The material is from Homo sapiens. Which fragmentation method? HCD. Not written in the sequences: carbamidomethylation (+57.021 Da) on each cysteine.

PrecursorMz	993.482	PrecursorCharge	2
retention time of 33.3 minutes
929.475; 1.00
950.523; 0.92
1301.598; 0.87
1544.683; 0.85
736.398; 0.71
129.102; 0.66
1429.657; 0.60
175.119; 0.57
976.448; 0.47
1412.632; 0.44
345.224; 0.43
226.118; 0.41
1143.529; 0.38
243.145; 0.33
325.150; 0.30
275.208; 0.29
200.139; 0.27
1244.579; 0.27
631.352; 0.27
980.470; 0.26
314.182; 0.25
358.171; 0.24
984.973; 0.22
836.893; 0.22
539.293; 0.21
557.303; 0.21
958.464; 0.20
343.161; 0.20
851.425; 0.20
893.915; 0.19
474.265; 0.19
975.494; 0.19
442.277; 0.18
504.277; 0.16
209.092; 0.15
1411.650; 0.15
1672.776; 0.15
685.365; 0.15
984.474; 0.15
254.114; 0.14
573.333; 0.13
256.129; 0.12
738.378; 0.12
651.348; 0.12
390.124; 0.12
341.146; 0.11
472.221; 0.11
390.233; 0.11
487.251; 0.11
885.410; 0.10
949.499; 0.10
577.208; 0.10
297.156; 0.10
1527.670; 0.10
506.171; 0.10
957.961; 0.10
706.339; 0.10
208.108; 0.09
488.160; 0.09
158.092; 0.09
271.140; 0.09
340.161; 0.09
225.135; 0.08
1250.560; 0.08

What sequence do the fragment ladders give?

Since the precursor at m/z 993.482 has charge 2+, its neutral mass is 1984.949 Da.

y ions read from the C-terminal end; the starting point is water plus a proton (19.018):
y1 175.119: +156.101 = R
y3 345.224: +170.105 = a gap, perhaps A + V, or G + L/I
y4 474.265: +129.041 = E
y5 573.333: +99.068 = V
y6 736.398: +163.065 = Y
y7 851.425: +115.027 = D
y8 980.470: +129.045 = E
y9 1143.529: +163.059 = Y
y10 1244.579: +101.050 = T
y11 1301.598: +57.019 = G
y12 1429.657: +128.059 = Q
y13 1544.683: +115.026 = D
y14 1672.776: +128.093 = K
From the final y ion to the whole peptide (MH+): 313.18 = an unresolved gap

Starting from a proton (1.007), the b series reads from the N-terminus:
b2 200.139: +199.132 = a gap, perhaps A + K
b3 314.182: +114.043 = N
b4 442.277: +128.095 = K
b5 557.303: +115.026 = D
b6 685.365: +128.062 = Q
b? 1250.560: +565.195 = an unresolved gap

Combined: <gap 199.132>NKDQGTYEDYVE<gap 170.105>R. These steps give only the mass of each gap.

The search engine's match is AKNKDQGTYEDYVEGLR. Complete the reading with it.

Gap 199.132 -> AK (199.132)
Gap 170.105 -> GL (170.106)
The whole peptide comes to 1984.949 Da, against 1984.949 measured.

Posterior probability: 99%
Annotated peaks:
- y1-NH3, 158.092
- y1, 175.119
- b2, 200.139
- int(KN), 243.145
- b3-NH3, 297.156
- b3, 314.182
- y3, 345.224
- int(NKD), 358.171
- b4, 442.277
- y4, 474.265
- b5-H2O, 539.293
- b5, 557.303
- y5, 573.333
- b6, 685.365
- y6, 736.398
- y14 2+, 836.893
- y7, 851.425
- y15 2+, 893.915
- y16 2+, 957.961
- y16 2+ isotope, 958.464
- y8, 980.470
- parent-H2O 2+, 984.474
- parent-NH3 2+, 984.973
- y9, 1143.529
- y10, 1244.579
- b11, 1250.560
- y11, 1301.598
- y12-H2O, 1411.650
- y12-NH3, 1412.632
- y12, 1429.657
- y13-NH3, 1527.670
- y13, 1544.683
- y14, 1672.776